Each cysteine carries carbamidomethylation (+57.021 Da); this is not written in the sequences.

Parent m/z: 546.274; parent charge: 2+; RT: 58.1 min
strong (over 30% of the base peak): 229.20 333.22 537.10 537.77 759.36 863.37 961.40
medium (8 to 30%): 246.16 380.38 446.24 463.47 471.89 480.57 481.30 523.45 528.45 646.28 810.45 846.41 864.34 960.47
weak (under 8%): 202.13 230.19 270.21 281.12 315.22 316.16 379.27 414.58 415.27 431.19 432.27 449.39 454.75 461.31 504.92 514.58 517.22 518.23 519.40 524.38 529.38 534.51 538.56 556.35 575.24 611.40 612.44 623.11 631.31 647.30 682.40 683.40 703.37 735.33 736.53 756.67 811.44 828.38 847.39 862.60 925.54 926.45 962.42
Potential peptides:
1. M[+15.9949]IQEQISNL [99%]
PTMs: oxidation on M1; Formula: C45H78N12O17S; Calculated monoisotopic mass: 1090.5329 Da; Bonds covered: 6 of 8; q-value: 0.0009; Protein match: Keratin, type I cytoskeletal 9 (KRT9, P35527); Taxon: Homo sapiens; Precursor neutral mass: 1090.533 Da; Order not shown by the fragments: M1-Q3
Peaks accounted for: 759.36 is b6 | 537.77 is prec-NH3++ | 846.41 is b7 | 646.28 is b5 | 960.47 is b8 | 316.16 is y3-NH3 | 828.38 is b7-H2O | 518.23 is b4 | 703.37 is y6

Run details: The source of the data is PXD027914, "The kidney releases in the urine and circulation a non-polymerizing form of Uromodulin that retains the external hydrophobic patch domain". organism=Homo sapiens. Recorded for this sample: method: Orbitrap Fusion Lumos, chymotrypsin digest, CID. Enzyme: chymotrypsin. Fragmentation was done with CID.